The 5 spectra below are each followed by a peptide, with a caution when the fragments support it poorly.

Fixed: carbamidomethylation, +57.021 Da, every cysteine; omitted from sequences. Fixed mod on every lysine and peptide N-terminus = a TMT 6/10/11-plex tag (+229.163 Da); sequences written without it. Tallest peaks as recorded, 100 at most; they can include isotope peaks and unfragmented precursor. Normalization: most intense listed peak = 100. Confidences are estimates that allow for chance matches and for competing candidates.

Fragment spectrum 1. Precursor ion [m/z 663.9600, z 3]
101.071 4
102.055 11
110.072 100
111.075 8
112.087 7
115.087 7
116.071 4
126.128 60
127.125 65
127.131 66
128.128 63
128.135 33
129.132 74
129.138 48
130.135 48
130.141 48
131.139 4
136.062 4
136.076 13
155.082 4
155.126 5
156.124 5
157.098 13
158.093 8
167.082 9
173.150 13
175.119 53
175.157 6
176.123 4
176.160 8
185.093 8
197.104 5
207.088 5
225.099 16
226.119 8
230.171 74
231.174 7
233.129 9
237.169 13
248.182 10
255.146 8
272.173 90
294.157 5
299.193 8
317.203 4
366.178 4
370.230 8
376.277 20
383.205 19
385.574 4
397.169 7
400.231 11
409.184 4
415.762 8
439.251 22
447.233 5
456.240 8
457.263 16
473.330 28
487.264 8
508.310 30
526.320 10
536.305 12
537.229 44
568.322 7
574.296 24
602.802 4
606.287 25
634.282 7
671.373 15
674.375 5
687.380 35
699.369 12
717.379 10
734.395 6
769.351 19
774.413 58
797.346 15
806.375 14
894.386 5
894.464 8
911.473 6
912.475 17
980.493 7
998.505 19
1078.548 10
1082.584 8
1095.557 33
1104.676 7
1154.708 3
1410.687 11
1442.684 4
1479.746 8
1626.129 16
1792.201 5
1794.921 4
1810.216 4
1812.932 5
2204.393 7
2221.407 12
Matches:
1) S[+79.9663]AS[+79.9663]PYPSHSLSSPQR	possible
2) SAS[+79.9663]PY[+79.9663]PSHSLSSPQR	possible
3) S[+79.9663]ASPY[+79.9663]PSHSLSSPQR	unlikely
Positional isomers that this scan does not fully resolve.
Organism: Homo sapiens | Precursor neutral mass: 1988.858 Da
Fragment assignments for the leading candidate: 175.12 y1 | 400.23 y3 | 487.26 y4 | 574.30 y5 | 687.38 y6 | 774.41 y7 | 911.47 y8 | 456.24 y8^2 | 998.51 y9 | 1095.56 y10 | 397.17 b1 | 158.09 y1-NH3 | 383.21 y3-NH3 | 447.23 y8-H2O^2 | 980.49 y9-H2O | 370.23 b2-H3PO4 | 537.23 b3-H3PO4 | 634.28 b4-H3PO4 | 409.18 internal-PSHS | 101.07 immonium Q | 110.07 immonium H | 112.09 immonium R-NH3 | 136.08 immonium Y | 230.17 cleaved tag | 126.13 reporter | 127.13 reporter | 127.13 reporter | 128.13 reporter | 128.14 reporter | 129.13 reporter | 129.14 reporter | 130.14 reporter | 130.14 reporter | 131.14 reporter | 111.08 immonium H M+1 | 176.12 y1 M+1 | 231.17 cleaved tag M+1

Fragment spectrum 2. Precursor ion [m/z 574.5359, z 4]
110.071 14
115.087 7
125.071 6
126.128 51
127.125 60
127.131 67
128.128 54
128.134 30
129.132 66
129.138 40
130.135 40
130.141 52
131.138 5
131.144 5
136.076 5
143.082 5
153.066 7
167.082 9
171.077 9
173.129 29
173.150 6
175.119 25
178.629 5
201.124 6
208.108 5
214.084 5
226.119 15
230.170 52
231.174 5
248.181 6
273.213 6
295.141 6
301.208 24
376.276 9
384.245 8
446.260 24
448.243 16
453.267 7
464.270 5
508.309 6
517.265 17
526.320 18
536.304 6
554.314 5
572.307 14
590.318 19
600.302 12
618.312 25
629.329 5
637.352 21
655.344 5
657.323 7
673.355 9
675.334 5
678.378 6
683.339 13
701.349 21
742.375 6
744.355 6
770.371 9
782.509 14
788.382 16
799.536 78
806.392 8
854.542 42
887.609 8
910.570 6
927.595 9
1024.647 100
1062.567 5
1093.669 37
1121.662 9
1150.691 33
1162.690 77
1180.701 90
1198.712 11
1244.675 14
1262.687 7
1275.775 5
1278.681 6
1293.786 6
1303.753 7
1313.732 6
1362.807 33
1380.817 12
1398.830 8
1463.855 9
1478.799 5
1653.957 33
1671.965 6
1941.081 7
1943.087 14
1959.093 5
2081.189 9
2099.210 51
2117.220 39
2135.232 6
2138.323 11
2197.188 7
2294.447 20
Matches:
1) AM[+15.9949]S[+79.9663]TTSISS[+79.9663]PQPGKLR	likely
2) AM[+15.9949]ST[+79.9663]TSISS[+79.9663]PQPGKLR	unlikely
3) AM[+15.9949]STT[+79.9663]SISS[+79.9663]PQPGKLR	unlikely
Positional isomers that this scan does not fully resolve.
Organism: Homo sapiens | Precursor neutral mass: 2294.114 Da
Fragment assignments for the leading candidate: 175.12 y1 | 799.54 y5 | 927.60 y6 | 1024.65 y7 | 1278.68 y9 | 1478.80 y11 | 301.21 b1 | 448.24 b2 | 782.51 y5-NH3 | 910.57 y6-NH3 | 1093.67 y8-H3PO4 | 1180.70 y9-H3PO4 | 1293.79 y10-H3PO4 | 1380.82 y11-H3PO4 | 384.25 b2-CH4SO | 517.27 b3-H3PO4 | 618.31 b4-H3PO4 | 806.39 b6-H3PO4 | 273.21 a1 | 230.17 cleaved tag | 126.13 reporter | 127.13 reporter | 127.13 reporter | 128.13 reporter | 128.13 reporter | 129.13 reporter | 129.14 reporter | 130.14 reporter | 130.14 reporter | 131.14 reporter | 131.14 reporter | 231.17 cleaved tag M+1

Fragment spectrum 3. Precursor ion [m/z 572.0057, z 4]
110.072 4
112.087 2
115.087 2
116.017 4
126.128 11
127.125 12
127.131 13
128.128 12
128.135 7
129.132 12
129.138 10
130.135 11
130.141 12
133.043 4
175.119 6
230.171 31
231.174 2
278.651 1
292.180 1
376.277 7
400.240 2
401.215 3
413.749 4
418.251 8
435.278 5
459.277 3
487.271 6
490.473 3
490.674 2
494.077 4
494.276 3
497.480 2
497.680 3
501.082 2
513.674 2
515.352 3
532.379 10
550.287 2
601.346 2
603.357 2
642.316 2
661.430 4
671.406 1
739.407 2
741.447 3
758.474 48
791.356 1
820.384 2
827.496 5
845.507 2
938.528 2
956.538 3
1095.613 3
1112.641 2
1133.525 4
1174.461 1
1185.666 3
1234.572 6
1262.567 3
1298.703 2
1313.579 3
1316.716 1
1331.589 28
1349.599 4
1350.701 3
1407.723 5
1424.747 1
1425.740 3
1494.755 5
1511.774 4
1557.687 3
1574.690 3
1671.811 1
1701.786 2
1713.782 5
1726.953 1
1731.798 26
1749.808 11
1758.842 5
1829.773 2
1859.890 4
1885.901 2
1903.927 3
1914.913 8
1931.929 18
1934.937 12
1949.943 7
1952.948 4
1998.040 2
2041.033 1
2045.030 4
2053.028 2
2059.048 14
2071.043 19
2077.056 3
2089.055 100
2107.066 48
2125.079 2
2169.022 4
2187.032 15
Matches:
1) TSCSGS[+79.9663]GERES[+79.9663]PERK	probable
2) TSCS[+79.9663]GSGERES[+79.9663]PERK	unlikely
Positional isomers that this scan does not fully resolve.
Modifications: phosphorylation on S6 and phosphorylation on S11 | Organism: Homo sapiens | Precursor neutral mass: 2283.994 Da
Fragment assignments for the leading candidate: 376.28 y1 | 532.38 y2 | 758.47 y4 | 418.25 b2 | 515.35 y2-NH3 | 741.45 y4-NH3 | 827.50 y5-H3PO4 | 956.54 y6-H3PO4 | 1112.64 y7-H3PO4 | 1298.70 y9-H3PO4 | 400.24 b2-H2O | 791.36 b6-H3PO4 | 1133.53 b9-H3PO4 | 1262.57 b10-H3PO4 | 550.29 a3 | 112.09 immonium R-NH3 | 133.04 immonium C(cam) | 230.17 cleaved tag | 126.13 reporter | 127.13 reporter | 127.13 reporter | 128.13 reporter | 128.14 reporter | 129.13 reporter | 129.14 reporter | 130.14 reporter | 130.14 reporter | 231.17 cleaved tag M+1

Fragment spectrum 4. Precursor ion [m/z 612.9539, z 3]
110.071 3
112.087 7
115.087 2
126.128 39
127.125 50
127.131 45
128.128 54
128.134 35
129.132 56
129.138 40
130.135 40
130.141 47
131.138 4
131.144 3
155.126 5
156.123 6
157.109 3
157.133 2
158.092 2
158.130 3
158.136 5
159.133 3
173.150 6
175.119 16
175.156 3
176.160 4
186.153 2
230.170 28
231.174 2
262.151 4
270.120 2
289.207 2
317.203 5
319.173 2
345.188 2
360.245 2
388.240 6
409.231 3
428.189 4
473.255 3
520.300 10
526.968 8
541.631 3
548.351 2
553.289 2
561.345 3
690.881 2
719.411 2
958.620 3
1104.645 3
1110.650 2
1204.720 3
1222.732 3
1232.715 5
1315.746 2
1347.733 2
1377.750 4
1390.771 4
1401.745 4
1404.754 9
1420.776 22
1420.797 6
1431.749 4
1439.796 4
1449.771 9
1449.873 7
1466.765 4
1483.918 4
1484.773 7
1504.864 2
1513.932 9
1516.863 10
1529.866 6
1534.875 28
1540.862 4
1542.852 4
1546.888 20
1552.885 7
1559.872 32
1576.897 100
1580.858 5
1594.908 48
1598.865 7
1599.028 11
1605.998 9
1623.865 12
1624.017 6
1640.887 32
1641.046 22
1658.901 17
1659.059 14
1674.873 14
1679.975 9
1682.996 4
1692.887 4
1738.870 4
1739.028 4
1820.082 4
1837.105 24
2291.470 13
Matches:
1) SS[+79.9663]SKRY[+79.9663]TM[+15.9949]SR	unlikely
2) SSS[+79.9663]KRY[+79.9663]TM[+15.9949]SR	unlikely
3) SS[+79.9663]SKRYT[+79.9663]M[+15.9949]SR	unlikely
4) SSS[+79.9663]KRYT[+79.9663]M[+15.9949]SR	unlikely
Positional isomers that this scan does not fully resolve.
Precursor neutral mass: 1835.840 Da
Fragment assignments for the leading candidate: 175.12 y1 | 262.15 y2 | 317.20 b1 | 157.11 y1-H2O | 158.09 y1-NH3 | 345.19 y3-CH4SO | 473.26 b3-H3PO4 | 289.21 a1 | 112.09 immonium R-NH3 | 230.17 cleaved tag | 126.13 reporter | 127.13 reporter | 127.13 reporter | 128.13 reporter | 128.13 reporter | 129.13 reporter | 129.14 reporter | 130.14 reporter | 130.14 reporter | 131.14 reporter | 131.14 reporter | 231.17 cleaved tag M+1

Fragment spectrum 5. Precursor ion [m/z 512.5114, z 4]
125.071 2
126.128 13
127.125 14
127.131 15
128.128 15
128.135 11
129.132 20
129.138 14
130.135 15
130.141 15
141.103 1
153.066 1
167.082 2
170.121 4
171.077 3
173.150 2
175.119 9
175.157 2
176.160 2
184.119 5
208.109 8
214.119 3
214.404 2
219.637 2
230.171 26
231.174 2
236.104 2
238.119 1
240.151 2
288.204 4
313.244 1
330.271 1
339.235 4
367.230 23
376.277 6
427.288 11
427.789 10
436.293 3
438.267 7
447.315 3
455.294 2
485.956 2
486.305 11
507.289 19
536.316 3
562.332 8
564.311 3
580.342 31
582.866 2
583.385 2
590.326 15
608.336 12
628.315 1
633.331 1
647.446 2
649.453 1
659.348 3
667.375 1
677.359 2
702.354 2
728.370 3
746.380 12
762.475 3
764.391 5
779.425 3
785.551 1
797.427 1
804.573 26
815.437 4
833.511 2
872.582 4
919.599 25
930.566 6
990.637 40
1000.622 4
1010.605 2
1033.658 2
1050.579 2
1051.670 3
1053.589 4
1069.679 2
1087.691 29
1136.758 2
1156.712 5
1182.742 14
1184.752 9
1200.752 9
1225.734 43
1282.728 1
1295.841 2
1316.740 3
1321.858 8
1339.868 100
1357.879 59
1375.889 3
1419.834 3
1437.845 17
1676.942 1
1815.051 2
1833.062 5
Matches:
1) HAS[+79.9663]TSS[+79.9663]PADKAK	likely
2) HAST[+79.9663]SS[+79.9663]PADKAK	unlikely
3) HASTS[+79.9663]S[+79.9663]PADKAK	unlikely
Positional isomers that this scan does not fully resolve.
Organism: Homo sapiens | Precursor neutral mass: 2046.016 Da
Fragment assignments for the leading candidate: 376.28 y1 | 447.32 y2 | 804.57 y3 | 919.60 y4 | 990.64 y5 | 1087.69 y6 | 367.23 b1 | 184.12 b1^2 | 438.27 b2 | 219.64 b2^2 | 1069.68 y6-H2O | 1156.71 y7-H3PO4 | 507.29 b3-H3PO4 | 608.34 b4-H3PO4 | 339.24 a1 | 230.17 cleaved tag | 126.13 reporter | 127.13 reporter | 127.13 reporter | 128.13 reporter | 128.14 reporter | 129.13 reporter | 129.14 reporter | 130.14 reporter | 130.14 reporter | 231.17 cleaved tag M+1

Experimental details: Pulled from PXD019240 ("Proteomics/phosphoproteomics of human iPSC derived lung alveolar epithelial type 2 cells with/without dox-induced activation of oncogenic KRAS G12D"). Sample from Homo sapiens. Peptides were produced with trypsin as the protease. The peptides were measured on Q Exactive HF-X. The peak lists were processed by MaxQuant, which moves fragments of known charge to their 1+ m/z.